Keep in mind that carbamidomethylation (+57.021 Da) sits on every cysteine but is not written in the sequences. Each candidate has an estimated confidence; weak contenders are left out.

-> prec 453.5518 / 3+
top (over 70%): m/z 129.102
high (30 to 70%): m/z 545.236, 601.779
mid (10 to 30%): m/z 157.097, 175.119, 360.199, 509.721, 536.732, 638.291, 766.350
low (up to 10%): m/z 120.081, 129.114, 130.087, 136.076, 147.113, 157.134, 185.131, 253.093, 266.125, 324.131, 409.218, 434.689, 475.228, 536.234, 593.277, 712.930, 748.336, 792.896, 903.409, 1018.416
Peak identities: y1 = 175.119 | y3 = 360.199 | y4 = 475.228 | y5 = 638.291 | y6 = 766.350 | y7 = 903.409 | y8(2+) = 509.721 | y9(2+) = 545.236 | y10(2+) = 601.779 | b2 = 157.097 | y6-H2O = 748.336 | y9-H2O(2+) = 536.234 | y9-NH3(2+) = 536.732 | a2 = 129.102 | int. IA-CO = 157.134 | int. IA = 185.131 | int. DH = 253.093 | int. HQ = 266.125 | int. ADH = 324.131 | imm R = 129.114 | imm Y = 136.076
Putative IDs:
  GVIADHQYDGQR (very high)
Precursor mass error: -2.9 ppm; Cleavages seen: 9 of 11; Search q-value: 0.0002; Protein match: Catalase (AO090701000158, Q2U962); Protein's organism: Aspergillus oryzae; Observed mass: 1357.634 Da

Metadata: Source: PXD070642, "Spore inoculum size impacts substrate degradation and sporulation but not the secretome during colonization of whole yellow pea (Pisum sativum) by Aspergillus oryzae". Species in the dataset: Lathyrus oleraceus and Aspergillus oryzae RIB40. The study asks how spore inoculum size affects solid-state fermentation of whole yellow pea by Aspergillus oryzae, grown for 7 days. Aqueous extracts of colonized peas from different inoculum sizes were compared by secretome proteomics, alongside enzyme assays, colonization, biomass loss and sporulation. Sample conditions: material: aqueous extract of colonized pea; time: 7 days; medium: whole yellow pea (solid-state fermentation). Protein digestion was performed with trypsin. The spectra were recorded on Orbitrap Exploris 480.